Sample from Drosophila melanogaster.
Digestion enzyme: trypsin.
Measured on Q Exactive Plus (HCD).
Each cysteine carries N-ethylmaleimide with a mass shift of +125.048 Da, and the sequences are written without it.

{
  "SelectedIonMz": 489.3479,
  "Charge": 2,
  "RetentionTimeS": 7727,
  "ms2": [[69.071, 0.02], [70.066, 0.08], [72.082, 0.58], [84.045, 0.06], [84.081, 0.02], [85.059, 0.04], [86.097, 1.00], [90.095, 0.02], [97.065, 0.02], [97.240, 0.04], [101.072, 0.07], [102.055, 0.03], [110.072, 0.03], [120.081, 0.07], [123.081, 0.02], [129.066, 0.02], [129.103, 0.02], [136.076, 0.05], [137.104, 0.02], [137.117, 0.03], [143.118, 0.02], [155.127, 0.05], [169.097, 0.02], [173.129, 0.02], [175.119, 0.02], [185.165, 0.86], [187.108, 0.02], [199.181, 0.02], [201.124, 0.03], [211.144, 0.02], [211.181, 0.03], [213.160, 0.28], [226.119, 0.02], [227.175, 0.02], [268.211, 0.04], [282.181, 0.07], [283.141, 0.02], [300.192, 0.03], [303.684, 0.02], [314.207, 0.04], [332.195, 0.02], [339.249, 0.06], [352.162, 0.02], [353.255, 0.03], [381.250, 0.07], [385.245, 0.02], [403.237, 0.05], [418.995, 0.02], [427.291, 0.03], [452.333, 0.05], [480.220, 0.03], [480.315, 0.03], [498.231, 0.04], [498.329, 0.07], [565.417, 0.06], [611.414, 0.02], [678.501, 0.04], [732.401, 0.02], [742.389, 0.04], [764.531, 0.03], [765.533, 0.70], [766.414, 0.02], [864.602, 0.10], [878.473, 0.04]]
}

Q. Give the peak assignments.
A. imm. V (72.082), imm. L/I (86.097), y1-H2O (137.117), y1 (155.127), int(VS-H2O) (169.097), int(SL-CO) (173.129), a2 (185.165), int(VS) (187.108), int(LL-CO) (199.181), int(SL) (201.124), b2 (213.160), int(LL) (227.175), y2 (268.211), b3-H2O (282.181), b3 (300.192), int(SLL) (314.207), y3 (339.249), int(SLLL) (427.291), y4 (452.333), y5 (565.417), y6 (678.501), y7 (765.533), y8 (864.602)

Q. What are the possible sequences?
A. IVSLLLALK(+8.01), probability 99%

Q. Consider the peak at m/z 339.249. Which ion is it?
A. At m/z 339.249 the ion is y3, which denotes the last 3 residues (ALK), charge 1+.

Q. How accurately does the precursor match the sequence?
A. The theoretical value, m/z 489.3461, yields a relative error of +3.7 ppm.